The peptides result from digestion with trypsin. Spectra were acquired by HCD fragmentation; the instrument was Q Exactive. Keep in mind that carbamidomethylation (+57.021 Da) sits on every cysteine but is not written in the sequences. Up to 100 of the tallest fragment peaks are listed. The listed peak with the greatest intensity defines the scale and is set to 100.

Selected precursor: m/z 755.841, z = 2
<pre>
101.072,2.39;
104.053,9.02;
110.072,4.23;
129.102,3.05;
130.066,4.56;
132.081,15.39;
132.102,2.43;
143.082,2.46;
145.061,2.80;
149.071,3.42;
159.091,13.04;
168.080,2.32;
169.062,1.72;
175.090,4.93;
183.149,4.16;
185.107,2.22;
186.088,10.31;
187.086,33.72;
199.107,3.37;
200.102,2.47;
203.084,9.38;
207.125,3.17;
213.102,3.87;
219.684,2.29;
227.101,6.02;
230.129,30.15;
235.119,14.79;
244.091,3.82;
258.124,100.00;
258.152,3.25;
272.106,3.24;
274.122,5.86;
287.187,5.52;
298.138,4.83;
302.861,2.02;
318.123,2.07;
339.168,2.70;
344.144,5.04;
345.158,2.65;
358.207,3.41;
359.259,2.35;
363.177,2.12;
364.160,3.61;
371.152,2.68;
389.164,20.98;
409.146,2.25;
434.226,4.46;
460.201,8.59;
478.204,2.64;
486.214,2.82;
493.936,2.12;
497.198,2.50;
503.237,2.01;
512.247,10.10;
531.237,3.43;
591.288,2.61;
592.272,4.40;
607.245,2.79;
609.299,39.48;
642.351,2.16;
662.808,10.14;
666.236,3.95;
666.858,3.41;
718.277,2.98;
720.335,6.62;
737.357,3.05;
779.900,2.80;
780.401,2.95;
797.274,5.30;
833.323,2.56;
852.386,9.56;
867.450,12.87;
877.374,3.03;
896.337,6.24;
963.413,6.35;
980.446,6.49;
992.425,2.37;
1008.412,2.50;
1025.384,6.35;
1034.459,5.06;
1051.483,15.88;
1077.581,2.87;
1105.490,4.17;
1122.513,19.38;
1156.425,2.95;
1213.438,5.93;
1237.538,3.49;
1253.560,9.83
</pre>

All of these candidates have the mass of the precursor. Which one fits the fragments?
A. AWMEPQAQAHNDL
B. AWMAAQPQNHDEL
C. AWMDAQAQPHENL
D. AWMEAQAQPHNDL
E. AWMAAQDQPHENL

Answer: E (AWMAAQDQPHENL).

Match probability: 0.99
Interpreted peaks:
| m/z | ion |
|---|---|
| 258.12 | b2 |
| 609.30 | y5 |
| 230.13 | a2 |
| 389.16 | b3 |
| 1122.51 | y10 |
| 1051.48 | y9 |
| 235.12 | int. PH |
| 159.09 | imm(W) |
| 512.25 | y4 |
| 1253.56 | y11 |
| 852.39 | y7 |
| 203.08 | int. MA |
| 104.05 | imm(M) |
| 460.20 | b4 |
| 980.45 | y8 |
| 963.41 | y8-NH3 |
| 274.12 | int. MAA |
| 1034.46 | y9-NH3 |
| 175.09 | int. MA-CO |
| 592.27 | y5-NH3 |
| 110.07 | imm(H) |
| 1105.49 | y10-NH3 |
| 244.09 | int. QD |
| 364.16 | int. PHE |
| 531.24 | b5 |
| 207.13 | int. PH-CO |
| 737.36 | y6 |
| 371.15 | b3-H2O |
| 478.20 | int. DQPH |
| 591.29 | y5-H2O |
| 200.10 | int. AQ |
| 143.08 | int. AA |
| 132.10 | y1 |
| 101.07 | imm(Q) |
| 363.18 | int. QPH |